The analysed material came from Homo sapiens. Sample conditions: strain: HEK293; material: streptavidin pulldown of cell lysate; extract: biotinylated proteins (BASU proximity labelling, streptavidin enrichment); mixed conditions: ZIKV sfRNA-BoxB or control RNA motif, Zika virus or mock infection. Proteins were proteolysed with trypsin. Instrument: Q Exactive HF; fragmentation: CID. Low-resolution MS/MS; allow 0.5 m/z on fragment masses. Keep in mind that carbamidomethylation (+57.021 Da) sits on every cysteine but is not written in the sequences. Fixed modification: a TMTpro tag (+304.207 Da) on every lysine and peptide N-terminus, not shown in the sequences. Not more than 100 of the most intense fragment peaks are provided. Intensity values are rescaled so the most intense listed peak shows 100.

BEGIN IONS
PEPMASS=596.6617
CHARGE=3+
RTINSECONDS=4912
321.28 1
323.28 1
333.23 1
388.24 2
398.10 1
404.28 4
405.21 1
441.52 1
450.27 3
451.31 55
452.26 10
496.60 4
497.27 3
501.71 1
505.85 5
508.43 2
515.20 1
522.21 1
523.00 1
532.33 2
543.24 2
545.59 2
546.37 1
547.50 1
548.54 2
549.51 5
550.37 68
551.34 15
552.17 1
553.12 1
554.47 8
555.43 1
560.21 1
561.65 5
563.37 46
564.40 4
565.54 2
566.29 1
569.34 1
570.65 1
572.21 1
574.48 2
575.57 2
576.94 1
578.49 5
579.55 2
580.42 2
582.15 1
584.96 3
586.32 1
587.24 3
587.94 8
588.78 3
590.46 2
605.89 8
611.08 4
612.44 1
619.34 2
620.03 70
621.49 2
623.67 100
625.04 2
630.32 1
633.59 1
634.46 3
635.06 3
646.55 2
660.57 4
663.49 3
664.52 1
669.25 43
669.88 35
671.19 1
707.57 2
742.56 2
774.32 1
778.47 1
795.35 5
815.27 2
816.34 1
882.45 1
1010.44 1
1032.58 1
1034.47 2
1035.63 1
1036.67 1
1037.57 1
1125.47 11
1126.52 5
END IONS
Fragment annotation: y1 +K (451.31); y2 +V (550.37); y3 +I (663.49); b1 +V (404.28); b4 +DEM(ox) (795.35); b6^2 +SQ (505.85); b7 +D (1125.47); b7^2 (563.37); b8^2 +I (620.03); b9^2 +V (669.25); b7-H2O^2 (554.47); b1+i (405.21); y1+i (452.26); y2+i (551.34); y3+i (664.52); b7+i (1126.52)
Interpretation: VDEM(ox)SQDIVK
P(correct): 0.99
PTMs: oxidation on M4
Molecular formula: C64[13C]14H132N14[15N]4O26S
Monoisotopic mass: 1786.9632 Da
Precursor error: +0.0 ppm
Share of listed intensity explained: 55%
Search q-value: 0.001
Source protein: Eukaryotic translation initiation factor 3 subunit H (EIF3H, O15372)
Organism: Homo sapiens
Precursor neutral mass: 1786.963 Da